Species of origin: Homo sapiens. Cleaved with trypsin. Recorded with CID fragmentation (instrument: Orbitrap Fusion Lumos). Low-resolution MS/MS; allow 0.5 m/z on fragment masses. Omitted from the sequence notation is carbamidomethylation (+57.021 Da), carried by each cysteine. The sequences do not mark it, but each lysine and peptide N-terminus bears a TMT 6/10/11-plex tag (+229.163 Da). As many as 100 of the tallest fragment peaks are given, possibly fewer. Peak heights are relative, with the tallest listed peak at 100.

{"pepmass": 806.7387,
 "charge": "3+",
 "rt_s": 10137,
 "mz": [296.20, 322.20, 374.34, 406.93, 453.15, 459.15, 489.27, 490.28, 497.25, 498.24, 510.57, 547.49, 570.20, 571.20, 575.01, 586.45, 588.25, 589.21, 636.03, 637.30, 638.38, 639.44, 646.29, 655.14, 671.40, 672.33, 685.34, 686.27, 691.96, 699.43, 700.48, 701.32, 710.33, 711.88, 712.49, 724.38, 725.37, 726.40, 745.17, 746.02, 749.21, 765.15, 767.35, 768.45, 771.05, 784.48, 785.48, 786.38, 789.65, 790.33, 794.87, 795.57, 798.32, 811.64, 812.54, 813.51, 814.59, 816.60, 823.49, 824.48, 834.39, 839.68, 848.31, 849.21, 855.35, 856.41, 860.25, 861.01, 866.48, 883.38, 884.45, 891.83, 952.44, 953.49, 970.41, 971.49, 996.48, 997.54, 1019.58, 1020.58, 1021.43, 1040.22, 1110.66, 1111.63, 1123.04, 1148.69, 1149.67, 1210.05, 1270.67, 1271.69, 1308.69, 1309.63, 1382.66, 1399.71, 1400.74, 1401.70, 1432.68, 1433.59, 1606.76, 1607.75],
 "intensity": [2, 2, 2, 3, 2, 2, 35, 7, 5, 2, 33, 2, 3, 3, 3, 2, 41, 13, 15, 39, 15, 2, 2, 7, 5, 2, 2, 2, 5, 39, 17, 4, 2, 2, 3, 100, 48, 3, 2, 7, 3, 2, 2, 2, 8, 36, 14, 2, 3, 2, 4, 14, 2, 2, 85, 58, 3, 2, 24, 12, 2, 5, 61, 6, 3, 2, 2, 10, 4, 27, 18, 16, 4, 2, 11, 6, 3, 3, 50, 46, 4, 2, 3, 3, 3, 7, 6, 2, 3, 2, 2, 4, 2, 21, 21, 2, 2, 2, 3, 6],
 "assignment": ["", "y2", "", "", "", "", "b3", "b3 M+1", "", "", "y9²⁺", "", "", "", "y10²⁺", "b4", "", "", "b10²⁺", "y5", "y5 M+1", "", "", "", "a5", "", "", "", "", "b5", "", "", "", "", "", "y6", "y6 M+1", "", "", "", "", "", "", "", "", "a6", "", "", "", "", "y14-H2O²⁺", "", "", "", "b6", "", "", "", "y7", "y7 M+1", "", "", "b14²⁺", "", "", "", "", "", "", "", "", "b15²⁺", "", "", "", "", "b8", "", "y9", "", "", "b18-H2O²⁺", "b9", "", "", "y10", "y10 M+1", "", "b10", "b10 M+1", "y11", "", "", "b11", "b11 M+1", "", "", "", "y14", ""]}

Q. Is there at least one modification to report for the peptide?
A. Nope.

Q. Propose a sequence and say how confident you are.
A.
1. GSDPLLPSNCEPVVSPSMFR	0.99

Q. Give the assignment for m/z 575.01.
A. Ion y10²⁺ is the peak at m/z 575.01: the last 10 residues (EPVVSPSMFR), charge 2+.